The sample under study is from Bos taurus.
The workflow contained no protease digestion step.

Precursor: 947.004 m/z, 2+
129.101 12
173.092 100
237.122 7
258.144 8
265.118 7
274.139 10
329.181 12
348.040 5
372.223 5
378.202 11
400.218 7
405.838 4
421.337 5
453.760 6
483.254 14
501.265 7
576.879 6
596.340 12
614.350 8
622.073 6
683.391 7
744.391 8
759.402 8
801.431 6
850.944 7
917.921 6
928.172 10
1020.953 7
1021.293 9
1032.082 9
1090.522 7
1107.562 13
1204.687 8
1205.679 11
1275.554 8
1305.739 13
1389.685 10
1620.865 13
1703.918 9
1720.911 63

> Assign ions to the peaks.
173.09 is y2, 274.14 is y3, 258.14 is b3, 329.18 is b4, 400.22 is b5, 501.27 is b6, 614.35 is b7, 1204.69 is b12, 1305.74 is b13, 1720.91 is b17, 483.25 is b6-H2O, 596.34 is b7-H2O, 759.40 is b8-H2O, 801.43 is b16-H2O++, 372.22 is a5, 378.20 is internal-TLY

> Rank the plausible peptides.
SGLAATLYSLKVTQDATPG
P(correct): 99%

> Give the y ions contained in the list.
y2 and y3.

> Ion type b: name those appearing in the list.
b3, b4, b5, b6, b7, b12, b13 and b17.

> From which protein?
Hydroxymethylglutaryl-CoA synthase (HMGCS1, F6RJG0), residues 428 to 446.

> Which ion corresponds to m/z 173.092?
The signal at m/z 173.092 corresponds to y2, namely the last 2 residues (PG), charge 1+.